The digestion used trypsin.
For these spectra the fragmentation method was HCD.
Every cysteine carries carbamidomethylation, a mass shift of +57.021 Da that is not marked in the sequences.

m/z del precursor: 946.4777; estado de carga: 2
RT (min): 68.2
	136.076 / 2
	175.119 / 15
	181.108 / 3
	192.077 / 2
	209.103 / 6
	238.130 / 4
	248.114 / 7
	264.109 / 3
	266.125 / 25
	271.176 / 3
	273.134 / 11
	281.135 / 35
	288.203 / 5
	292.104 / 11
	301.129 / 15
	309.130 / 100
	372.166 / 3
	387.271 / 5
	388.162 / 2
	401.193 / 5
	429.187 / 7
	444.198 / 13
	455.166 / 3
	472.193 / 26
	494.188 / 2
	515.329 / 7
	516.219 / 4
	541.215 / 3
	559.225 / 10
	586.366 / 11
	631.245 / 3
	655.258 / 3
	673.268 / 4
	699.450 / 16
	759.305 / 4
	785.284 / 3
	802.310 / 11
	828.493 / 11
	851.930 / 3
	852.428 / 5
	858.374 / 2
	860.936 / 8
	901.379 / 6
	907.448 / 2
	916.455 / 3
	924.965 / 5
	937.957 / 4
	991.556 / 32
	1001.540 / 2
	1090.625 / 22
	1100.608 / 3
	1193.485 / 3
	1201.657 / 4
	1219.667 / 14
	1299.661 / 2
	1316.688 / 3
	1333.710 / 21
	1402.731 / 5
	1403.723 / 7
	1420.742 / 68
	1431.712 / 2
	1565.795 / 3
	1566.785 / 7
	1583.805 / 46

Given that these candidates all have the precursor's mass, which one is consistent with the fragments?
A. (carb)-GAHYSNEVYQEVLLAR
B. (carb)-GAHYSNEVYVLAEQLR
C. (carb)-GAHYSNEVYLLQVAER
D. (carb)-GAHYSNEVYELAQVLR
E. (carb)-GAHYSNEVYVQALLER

Option: D; peptide: (carb)-GAHYSNEVYELAQVLR. The number of matched b and y ions is 15 for A, 16 for B, 15 for C, 21 for D and 15 for E.

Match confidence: good, 90%
Assigned peaks:
175.12	y1
288.20	y2
387.27	y3
515.33	y4
586.37	y5
699.45	y6
828.49	y7
991.56	y8
1090.63	y9
1219.67	y10
1333.71	y11
1420.74	y12
1583.81	y13
860.94	y14^2+
309.13	b3
472.19	b4
559.23	b5
673.27	b6
802.31	b7
901.38	b8
1193.49	b10
271.18	y2-17
1201.66	y10-18
1316.69	y11-17
1402.73	y12-18
1403.72	y12-17
1565.80	y13-18
1566.79	y13-17
851.93	y14-18^2+
852.43	y14-17^2+
541.22	b5-18
655.26	b6-18
785.28	b7-17
281.14	a3
444.20	a4
937.96	p-17^2+
181.11	internal AH-28
209.10	internal AH
273.13	internal HY-28
301.13	internal HY
372.17	internal AHY
388.16	internal HYS
494.19	internal YSNE
136.08	Imm-Y